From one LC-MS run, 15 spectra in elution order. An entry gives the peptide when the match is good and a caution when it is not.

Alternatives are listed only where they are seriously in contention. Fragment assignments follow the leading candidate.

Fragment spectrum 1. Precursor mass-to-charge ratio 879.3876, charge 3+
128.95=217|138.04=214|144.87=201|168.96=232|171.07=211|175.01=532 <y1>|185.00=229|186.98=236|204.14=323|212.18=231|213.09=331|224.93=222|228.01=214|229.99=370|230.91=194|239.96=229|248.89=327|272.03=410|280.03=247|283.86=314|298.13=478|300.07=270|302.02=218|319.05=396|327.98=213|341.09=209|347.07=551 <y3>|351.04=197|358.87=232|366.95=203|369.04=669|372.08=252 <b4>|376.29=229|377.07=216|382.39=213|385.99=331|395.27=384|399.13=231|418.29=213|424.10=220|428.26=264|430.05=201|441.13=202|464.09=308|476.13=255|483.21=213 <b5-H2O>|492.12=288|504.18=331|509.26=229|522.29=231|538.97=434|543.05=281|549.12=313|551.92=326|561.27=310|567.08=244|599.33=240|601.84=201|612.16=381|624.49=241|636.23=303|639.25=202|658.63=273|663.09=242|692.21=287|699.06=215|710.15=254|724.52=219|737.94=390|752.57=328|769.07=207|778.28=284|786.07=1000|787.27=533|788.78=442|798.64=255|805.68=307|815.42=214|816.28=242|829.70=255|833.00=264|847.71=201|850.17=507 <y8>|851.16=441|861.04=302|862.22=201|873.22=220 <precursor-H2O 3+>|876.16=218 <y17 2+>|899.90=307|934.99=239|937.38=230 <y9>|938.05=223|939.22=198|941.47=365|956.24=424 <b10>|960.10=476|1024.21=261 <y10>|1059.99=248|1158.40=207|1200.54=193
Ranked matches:
#1 AAQTESPAEAPSLTQESSPGSM[Oxidation]DGDR via the M+1 peak [60%]
#2 AAQTESPAEAPSLTQESSP[Oxidation]GSMDGDR via the M+1 peak [20%]
Same sequence; the site is what is uncertain.

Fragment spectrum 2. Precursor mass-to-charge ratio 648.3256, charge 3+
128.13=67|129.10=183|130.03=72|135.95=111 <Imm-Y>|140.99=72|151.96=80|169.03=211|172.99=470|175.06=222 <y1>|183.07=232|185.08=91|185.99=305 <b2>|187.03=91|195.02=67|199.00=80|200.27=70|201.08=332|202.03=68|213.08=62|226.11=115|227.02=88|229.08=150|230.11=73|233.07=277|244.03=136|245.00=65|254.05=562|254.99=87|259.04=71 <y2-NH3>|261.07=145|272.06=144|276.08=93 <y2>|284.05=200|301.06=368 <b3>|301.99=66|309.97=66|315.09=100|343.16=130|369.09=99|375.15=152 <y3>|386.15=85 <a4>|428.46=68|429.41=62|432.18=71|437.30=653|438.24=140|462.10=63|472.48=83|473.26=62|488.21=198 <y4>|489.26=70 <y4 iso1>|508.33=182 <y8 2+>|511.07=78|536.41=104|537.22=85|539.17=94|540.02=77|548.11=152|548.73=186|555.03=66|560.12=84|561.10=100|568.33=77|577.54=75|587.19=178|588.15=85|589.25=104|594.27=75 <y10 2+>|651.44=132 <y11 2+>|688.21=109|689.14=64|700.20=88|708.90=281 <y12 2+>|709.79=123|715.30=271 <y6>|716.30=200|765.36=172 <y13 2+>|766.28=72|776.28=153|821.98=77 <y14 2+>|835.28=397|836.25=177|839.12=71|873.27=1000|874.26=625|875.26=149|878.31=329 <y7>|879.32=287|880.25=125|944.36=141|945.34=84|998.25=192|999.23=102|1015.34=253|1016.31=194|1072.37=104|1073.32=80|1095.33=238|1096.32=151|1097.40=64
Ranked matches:
#1 GQDLIDNN[Deamidated]GHYQVIVTR [90%]
#2 GQDLIDN[Deamidated]NGHYQVIVTR [5%]
Same sequence; the site is what is uncertain.
Modified residues: deamidation on N8 | Formula: C83H131N25O29 | Monoisotopic mass: 1941.9545 Da | Precursor mass error: +0.3 ppm | Protein: Titin (TTN, Q8WZ42) | Protein positions: 31991-32007

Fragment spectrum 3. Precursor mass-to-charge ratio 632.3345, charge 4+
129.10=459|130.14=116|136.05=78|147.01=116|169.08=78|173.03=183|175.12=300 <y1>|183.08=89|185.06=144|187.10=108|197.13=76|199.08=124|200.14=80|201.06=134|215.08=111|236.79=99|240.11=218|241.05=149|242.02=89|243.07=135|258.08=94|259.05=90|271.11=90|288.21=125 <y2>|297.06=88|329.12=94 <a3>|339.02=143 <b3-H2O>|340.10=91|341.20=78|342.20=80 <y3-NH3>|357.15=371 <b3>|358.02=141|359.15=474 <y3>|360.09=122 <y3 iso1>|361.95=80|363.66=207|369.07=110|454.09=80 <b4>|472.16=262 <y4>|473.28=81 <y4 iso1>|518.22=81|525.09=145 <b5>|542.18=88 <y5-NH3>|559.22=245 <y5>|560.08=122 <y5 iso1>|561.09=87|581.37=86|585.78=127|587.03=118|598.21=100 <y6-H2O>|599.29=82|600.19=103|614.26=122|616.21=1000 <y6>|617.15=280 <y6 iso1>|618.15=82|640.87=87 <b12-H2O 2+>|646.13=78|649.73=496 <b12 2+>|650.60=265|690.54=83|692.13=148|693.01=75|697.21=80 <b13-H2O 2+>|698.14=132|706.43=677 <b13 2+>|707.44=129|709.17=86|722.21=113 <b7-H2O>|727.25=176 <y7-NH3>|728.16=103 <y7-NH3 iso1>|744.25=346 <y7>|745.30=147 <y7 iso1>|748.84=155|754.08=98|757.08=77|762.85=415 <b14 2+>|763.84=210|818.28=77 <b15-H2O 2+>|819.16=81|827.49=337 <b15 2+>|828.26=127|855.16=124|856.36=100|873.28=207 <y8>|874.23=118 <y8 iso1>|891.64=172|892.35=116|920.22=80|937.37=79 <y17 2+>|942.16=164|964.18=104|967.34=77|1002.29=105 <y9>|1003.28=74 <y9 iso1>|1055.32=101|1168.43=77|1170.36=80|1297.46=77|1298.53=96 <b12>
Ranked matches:
#1 KLDPAQSASREN[Deamidated]LLEEQGSIALR [90%]
Modified residues: deamidation on N12 | Formula: C106H180N32O39 | Monoisotopic mass: 2525.3085 Da | Precursor mass error: +0.1 ppm | Protein: Spectrin alpha chain, non-erythrocytic 1 (SPTAN1, Q13813) | Protein positions: 1023-1045

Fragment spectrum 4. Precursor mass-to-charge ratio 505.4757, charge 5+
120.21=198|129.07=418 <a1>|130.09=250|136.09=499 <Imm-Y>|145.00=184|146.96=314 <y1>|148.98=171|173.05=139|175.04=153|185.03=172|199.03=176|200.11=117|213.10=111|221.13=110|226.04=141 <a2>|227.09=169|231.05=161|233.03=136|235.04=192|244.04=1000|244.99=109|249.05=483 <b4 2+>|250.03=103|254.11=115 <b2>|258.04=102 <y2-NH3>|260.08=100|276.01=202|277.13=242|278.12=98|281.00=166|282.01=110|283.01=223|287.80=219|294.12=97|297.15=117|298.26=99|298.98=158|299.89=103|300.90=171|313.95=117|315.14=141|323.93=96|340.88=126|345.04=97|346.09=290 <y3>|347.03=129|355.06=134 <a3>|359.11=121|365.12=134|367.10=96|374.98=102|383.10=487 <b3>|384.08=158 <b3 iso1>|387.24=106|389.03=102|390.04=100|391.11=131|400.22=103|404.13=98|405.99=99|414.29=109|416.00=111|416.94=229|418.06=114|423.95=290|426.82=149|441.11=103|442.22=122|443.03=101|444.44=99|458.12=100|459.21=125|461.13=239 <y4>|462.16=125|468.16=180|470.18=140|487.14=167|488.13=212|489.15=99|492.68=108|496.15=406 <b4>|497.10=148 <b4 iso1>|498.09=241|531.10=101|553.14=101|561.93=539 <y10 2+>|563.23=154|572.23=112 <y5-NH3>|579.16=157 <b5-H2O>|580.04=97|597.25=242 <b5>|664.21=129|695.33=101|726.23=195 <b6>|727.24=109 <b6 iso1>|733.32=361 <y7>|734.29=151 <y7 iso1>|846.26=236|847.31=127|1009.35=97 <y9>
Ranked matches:
#1 RPELTETADQFILYLGSKN[Deamidated]AKK [85%]
Modified residues: deamidation on N19 | Formula: C113H183N29O36 | Monoisotopic mass: 2522.3381 Da | Precursor mass error: +1.6 ppm | Protein: Laminin subunit alpha-4 (LAMA4, Q16363) | Protein positions: 871-892

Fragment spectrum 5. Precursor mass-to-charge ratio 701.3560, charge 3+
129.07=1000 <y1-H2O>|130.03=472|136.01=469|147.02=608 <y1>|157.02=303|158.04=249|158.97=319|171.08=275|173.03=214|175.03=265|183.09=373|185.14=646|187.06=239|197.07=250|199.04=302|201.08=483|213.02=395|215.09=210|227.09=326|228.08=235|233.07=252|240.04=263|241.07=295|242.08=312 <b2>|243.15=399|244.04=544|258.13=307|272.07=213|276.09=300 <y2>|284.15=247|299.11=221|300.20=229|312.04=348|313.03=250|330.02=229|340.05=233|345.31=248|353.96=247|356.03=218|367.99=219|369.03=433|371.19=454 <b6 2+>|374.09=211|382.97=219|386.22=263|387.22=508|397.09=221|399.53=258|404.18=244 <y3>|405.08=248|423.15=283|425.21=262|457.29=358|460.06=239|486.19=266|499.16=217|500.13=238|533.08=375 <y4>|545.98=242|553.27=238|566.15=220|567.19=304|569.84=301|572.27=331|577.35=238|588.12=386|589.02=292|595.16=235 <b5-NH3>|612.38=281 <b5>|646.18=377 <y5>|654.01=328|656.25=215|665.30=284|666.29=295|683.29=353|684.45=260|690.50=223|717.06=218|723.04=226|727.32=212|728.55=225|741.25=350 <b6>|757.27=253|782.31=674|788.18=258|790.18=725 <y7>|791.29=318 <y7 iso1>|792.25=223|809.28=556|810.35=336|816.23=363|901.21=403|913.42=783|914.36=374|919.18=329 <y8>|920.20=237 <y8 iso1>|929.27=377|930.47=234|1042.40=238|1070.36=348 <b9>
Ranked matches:
#1 IKLEQQ[Deamidated]VDDLEGSLEQEK [75%]
#2 IKLEQ[Deamidated]QVDDLEGSLEQEK [10%]
Same sequence; the site is what is uncertain.

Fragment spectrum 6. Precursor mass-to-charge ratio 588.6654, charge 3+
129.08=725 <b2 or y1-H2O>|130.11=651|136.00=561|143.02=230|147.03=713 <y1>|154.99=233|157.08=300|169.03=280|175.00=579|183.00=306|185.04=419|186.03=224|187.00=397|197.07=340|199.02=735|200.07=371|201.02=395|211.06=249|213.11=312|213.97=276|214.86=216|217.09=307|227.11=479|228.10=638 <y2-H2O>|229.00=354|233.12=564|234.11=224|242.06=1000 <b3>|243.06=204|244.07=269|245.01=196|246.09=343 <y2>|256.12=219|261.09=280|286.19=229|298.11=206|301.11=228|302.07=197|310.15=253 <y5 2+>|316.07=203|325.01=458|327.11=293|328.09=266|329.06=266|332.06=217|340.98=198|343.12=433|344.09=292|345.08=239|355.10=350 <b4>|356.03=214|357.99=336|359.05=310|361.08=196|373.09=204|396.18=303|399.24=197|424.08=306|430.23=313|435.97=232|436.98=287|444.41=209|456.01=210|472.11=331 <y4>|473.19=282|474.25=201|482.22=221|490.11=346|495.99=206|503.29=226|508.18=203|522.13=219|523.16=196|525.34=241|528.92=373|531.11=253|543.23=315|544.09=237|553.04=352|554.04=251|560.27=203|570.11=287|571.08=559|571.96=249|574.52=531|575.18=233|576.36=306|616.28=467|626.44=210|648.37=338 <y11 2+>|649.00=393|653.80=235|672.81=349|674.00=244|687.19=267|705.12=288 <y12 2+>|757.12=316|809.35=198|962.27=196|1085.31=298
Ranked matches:
#1 AGLILFGNDDKM[Oxidation]LLVK via the M+1 peak [99%]
Modified residues: oxidation on M12 | Formula: C80H135N19O23S | Monoisotopic mass: 1761.9699 Da | Protein: Cytosolic 10-formyltetrahydrofolate dehydrogenase (ALDH1L1, O75891) | Protein positions: 275-290

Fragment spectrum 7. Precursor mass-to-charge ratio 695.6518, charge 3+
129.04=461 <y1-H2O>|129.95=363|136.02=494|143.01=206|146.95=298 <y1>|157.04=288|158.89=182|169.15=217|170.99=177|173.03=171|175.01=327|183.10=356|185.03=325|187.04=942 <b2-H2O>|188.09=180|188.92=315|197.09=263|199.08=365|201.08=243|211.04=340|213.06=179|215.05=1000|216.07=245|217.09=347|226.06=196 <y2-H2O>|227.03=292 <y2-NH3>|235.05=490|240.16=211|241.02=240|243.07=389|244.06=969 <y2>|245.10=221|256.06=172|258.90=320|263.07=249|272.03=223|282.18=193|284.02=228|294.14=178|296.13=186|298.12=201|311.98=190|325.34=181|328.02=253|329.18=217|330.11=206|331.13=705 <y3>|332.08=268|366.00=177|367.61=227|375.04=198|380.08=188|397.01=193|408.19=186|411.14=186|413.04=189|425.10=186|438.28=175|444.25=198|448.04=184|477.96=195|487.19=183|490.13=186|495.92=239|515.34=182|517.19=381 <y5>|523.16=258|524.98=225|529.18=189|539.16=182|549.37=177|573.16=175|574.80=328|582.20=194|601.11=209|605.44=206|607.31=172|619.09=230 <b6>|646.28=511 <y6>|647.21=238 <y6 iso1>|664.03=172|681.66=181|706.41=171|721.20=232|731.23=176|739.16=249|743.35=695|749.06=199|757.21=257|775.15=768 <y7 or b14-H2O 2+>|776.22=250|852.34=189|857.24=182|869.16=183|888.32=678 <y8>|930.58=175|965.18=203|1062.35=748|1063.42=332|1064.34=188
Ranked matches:
#1 FGLEGDEESTMLEESVSPK via the M+1 peak [99%]
Modified residues: none | Formula: C88H138N20O36S | Monoisotopic mass: 2082.9303 Da | Protein: Talin-2 (TLN2, Q9Y4G6) | Protein positions: 412-430

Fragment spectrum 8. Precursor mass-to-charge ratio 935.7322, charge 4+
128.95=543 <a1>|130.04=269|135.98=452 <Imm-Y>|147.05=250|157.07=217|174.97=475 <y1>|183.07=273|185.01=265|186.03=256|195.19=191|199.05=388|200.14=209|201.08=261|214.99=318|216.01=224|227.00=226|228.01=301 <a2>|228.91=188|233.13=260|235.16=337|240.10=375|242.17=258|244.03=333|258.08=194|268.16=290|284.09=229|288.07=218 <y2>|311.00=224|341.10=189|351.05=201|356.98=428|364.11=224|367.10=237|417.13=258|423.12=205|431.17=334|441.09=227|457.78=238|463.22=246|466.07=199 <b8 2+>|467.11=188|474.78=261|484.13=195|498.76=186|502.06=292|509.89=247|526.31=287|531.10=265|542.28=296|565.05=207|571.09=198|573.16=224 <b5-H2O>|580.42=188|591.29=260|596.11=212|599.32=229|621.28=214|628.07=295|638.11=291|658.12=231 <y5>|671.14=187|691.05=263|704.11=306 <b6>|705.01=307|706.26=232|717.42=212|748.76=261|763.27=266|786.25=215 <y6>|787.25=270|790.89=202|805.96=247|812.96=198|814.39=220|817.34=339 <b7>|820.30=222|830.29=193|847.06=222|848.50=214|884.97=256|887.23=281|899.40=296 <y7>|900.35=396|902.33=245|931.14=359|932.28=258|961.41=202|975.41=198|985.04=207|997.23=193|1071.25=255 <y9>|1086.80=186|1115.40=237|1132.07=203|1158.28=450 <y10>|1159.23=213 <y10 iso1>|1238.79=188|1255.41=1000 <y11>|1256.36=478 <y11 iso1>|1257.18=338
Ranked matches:
#1 RVYATILNAGTNTDGFKEQGVTFPSGDIQEQLIR via the M+1 peak [65%]
#2 RVYATILNAGTN[Deamidated]TDGFKEQGVTFPSGDIQEQLIR [10%]

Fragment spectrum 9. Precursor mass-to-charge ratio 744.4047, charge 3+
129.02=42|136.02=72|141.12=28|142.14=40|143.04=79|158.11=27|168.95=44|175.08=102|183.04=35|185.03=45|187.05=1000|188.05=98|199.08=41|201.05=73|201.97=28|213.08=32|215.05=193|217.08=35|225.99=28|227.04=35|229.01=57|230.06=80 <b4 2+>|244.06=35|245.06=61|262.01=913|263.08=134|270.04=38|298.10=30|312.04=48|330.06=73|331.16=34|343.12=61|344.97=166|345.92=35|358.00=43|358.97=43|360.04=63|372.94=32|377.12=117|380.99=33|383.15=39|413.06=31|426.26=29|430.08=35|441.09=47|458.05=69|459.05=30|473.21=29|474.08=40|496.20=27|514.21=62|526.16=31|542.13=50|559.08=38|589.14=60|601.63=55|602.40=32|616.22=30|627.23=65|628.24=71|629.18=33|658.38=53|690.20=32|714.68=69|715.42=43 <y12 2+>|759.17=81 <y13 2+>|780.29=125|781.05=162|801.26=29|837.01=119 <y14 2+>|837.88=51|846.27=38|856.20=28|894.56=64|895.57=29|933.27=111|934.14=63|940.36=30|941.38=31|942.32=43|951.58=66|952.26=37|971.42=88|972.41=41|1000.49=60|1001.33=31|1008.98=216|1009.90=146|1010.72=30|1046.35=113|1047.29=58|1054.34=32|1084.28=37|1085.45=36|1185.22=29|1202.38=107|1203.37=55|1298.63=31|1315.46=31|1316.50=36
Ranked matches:
#1 DIETVRSLIDRTIDEVVEK via the M+1 peak [75%]

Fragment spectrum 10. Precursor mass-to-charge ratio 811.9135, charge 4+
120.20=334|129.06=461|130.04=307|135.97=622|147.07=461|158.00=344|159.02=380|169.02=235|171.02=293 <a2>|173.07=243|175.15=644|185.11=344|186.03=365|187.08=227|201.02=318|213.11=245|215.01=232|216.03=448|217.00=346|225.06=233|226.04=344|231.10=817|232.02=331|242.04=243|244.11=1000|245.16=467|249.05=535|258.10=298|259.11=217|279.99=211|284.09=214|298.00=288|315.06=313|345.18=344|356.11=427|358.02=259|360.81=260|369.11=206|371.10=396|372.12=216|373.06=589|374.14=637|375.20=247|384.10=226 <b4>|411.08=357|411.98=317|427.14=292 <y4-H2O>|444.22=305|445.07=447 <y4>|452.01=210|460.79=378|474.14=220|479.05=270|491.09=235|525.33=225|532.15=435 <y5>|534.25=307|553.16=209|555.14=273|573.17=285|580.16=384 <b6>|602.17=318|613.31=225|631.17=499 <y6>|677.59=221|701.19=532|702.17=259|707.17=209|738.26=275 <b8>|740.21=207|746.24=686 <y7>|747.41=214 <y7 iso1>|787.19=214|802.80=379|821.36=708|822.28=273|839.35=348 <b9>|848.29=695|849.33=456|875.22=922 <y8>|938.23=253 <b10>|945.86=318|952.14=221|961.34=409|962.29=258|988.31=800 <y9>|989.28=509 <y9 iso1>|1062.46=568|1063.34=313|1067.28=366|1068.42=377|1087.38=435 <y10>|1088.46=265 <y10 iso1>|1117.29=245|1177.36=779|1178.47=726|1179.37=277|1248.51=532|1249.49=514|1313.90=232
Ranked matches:
#1 TPQGPVSATVEVSSPTGFAQSQVLEDVSQAAR via the M+1 peak [98%]
Modified residues: none | Formula: C138H223N39O51 | Monoisotopic mass: 3242.6055 Da | Protein: Synemin (SYNM, O15061) | Protein positions: 1094-1125

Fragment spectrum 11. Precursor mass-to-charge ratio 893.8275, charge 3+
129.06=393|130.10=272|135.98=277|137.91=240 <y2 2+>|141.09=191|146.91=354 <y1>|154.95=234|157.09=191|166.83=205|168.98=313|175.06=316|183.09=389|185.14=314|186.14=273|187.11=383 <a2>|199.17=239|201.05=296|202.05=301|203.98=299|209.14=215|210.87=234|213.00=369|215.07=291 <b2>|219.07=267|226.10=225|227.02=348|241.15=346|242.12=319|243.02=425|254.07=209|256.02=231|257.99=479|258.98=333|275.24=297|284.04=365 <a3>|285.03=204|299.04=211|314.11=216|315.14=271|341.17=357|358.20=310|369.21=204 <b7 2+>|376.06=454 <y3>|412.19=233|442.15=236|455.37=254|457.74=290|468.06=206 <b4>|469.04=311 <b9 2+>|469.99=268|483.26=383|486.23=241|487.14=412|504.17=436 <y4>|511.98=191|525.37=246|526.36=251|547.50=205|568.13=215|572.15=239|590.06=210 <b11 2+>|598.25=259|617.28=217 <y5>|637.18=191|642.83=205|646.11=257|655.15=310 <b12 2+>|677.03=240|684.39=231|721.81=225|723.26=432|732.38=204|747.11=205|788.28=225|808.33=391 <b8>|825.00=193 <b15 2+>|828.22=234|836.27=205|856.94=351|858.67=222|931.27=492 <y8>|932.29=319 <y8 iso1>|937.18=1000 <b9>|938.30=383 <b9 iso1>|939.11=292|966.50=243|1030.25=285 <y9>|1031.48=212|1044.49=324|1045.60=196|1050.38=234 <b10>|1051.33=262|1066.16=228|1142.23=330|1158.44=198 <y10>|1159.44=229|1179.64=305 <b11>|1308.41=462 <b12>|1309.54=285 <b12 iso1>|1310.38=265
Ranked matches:
#1 LTPRPTAAELEEVLQVNSLIQTQK via the M+1 peak [70%]
#2 LTPRPTAAELEEVLQVN[Deamidated]SLIQTQK [20%]
Protein: Extended synaptotagmin-1 (ESYT1, Q9BSJ8) | Protein positions: 768-791

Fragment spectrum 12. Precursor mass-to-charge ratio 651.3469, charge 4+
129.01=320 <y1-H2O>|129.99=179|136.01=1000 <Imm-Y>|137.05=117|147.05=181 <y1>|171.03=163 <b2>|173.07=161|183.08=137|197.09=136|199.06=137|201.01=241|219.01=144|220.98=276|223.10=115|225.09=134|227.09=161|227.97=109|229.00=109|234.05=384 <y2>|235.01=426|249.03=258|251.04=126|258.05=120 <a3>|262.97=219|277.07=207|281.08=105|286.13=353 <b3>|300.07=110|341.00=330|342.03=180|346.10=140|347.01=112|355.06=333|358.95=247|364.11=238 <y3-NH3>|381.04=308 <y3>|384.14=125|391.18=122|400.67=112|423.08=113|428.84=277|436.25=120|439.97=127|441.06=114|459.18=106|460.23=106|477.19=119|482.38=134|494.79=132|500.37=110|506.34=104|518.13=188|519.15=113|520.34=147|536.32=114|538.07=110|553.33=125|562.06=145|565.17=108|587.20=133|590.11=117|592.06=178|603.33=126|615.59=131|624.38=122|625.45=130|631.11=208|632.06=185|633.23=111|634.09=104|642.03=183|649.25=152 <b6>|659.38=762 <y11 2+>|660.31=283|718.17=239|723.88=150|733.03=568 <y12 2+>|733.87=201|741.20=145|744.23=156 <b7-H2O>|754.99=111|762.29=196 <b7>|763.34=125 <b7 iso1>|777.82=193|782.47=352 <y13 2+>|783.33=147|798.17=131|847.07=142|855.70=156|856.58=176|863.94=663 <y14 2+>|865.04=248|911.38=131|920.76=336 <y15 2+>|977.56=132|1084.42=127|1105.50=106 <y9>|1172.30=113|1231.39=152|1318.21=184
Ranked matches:
#1 LGDLSYLIYVFPDRPKDEVFSK via the M+1 peak [99%]
Modified residues: none | Formula: C123H185N27O35 | Monoisotopic mass: 2600.3526 Da | Protein: Signal transducer and activator of transcription 5A (STAT5A, P42229) | Protein positions: 660-681

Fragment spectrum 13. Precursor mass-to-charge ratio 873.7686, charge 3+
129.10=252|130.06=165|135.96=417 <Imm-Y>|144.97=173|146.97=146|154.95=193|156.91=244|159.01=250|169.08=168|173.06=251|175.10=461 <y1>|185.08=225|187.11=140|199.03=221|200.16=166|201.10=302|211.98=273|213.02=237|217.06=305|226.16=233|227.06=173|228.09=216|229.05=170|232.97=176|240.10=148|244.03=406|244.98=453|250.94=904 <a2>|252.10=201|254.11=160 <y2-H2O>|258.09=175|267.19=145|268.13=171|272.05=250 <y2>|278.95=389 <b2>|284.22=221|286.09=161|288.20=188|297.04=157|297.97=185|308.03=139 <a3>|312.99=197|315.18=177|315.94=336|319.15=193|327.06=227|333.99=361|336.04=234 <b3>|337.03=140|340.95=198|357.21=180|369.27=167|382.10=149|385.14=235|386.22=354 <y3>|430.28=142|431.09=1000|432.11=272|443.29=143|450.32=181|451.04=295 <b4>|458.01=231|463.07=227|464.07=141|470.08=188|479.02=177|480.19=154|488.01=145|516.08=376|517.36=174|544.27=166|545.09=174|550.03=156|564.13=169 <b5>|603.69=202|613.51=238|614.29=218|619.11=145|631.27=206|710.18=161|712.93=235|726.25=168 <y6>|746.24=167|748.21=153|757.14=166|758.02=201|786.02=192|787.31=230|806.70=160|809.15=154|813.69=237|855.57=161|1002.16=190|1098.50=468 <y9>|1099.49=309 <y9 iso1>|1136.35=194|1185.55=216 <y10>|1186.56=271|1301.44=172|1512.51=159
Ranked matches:
#1 DYGDLPFADIPNDSPFQIVKNPR via the M+1 peak [85%]
#2 DYGDLPFADIPNDSPFQ[Deamidated]IVKNPR [10%]
The 1 Da shift has two readings: isotope or deamidation.
Modified residues: none | Formula: C119H176N30O37 | Monoisotopic mass: 2617.2813 Da | Protein: Arginase-1 (ARG1, P05089) | Protein positions: 49-71

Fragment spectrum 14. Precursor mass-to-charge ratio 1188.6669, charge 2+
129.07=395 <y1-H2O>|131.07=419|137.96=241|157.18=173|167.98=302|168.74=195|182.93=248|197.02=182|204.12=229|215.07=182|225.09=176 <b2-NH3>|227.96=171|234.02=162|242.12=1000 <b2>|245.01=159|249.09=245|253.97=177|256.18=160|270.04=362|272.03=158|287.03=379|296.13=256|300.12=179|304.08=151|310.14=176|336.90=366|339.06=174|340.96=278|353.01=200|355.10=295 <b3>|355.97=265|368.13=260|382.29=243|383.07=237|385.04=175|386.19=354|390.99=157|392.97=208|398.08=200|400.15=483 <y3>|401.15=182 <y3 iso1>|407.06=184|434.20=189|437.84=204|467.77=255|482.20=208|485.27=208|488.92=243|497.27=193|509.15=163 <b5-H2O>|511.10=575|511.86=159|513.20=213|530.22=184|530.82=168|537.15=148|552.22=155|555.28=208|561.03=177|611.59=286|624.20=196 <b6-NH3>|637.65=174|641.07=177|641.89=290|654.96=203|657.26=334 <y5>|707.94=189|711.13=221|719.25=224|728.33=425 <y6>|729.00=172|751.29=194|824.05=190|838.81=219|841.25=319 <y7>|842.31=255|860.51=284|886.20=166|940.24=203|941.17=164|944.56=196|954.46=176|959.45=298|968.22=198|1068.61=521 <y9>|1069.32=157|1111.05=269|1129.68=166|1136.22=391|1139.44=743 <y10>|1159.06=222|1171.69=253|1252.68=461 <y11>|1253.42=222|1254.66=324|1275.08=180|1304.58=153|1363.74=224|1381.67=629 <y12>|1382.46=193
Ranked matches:
#1 LQLN[Deamidated]GNLQLELAQVLAQERPK [25%]
#2 LQLNGN[Deamidated]LQLELAQVLAQERPK [15%]
Same sequence; the site is what is uncertain.

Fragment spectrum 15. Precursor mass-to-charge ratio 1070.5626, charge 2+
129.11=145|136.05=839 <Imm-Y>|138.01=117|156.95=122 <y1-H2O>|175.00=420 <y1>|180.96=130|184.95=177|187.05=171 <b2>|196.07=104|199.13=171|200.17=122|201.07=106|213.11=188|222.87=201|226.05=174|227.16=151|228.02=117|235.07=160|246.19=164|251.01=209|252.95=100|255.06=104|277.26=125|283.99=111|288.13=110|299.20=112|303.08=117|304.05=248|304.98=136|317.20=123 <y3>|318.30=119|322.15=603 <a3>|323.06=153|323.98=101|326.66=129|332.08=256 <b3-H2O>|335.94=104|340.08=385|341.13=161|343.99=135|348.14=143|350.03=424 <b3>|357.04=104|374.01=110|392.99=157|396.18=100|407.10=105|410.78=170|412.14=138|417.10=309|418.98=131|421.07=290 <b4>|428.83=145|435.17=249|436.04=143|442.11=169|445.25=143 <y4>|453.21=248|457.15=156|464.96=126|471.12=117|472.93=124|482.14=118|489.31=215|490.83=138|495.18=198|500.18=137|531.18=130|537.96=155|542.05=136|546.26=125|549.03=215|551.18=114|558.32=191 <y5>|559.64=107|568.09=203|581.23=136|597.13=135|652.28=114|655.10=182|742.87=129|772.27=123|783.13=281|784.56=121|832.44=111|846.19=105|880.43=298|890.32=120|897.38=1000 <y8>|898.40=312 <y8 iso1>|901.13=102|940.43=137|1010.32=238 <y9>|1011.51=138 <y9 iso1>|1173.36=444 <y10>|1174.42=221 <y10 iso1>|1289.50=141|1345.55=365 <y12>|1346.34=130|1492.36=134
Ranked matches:
#1 VSYALLFGDYLPQNIQAAR via the M+1 peak [90%]
Modified residues: none | Formula: C99H151N25O28 | Monoisotopic mass: 2138.1160 Da | Protein: Protein sel-1 homolog 1 (SEL1L, Q9UBV2) | Protein positions: 225-243

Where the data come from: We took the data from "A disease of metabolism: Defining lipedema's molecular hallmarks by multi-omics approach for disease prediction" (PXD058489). Origin (species): Homo sapiens. Sample conditions: run type: fraction series; material: subcutaneous adipose tissue; fraction: gel slice 1. The proteins had been digested by trypsin. The instrument used was Orbitrap Fusion Lumos. Low-resolution MS/MS; allow 0.5 m/z on fragment masses.